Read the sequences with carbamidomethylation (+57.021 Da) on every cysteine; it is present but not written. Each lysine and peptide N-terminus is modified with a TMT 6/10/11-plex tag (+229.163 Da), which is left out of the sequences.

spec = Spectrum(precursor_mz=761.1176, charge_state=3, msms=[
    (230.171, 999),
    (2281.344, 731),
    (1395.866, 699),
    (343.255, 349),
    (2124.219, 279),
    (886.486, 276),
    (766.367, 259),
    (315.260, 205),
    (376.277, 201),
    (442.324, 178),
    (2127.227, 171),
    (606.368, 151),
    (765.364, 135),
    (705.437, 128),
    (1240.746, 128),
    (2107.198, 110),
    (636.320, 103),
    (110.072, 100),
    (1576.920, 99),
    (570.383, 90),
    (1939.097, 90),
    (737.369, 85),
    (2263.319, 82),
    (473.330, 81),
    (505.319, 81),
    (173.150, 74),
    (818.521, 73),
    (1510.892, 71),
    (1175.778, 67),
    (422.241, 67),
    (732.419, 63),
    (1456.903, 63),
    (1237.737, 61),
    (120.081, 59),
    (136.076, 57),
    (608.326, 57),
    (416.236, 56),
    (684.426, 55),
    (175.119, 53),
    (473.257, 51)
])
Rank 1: IVQNSN[Deamidated]GYKIVTEK (confidence 0.99)
Modifications: deamidation on N6
Calculated monoisotopic mass: 2280.3298 Da
Precursor mass error: +0.5 ppm
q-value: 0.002
Source protein: UDP-glucose 6-dehydrogenase (UGDH, O60701)
Position in protein: 116-129
Species: Homo sapiens
Observed mass: 2280.331 Da
Fragment matches:
Imm-Y	136.076
cleaved tag	230.171
a1	315.260
b1	343.255
y1	376.277
b2	442.324
y2	505.319
b3	570.383
y3	606.368
b4	684.426
y4	705.437
b9++	732.419
y5	818.521
b6	886.486
y6	1175.778
y8	1395.866
y9	1510.892
b10	1576.920
y13	1939.097
precursor	2281.344

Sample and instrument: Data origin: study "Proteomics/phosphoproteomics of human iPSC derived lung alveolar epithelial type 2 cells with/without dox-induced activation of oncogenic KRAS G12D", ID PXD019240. Organism(s): Homo sapiens. Digest: trypsin. Mass spectrometer: Q Exactive HF-X. Note that fragments of known charge are reported as if singly charged.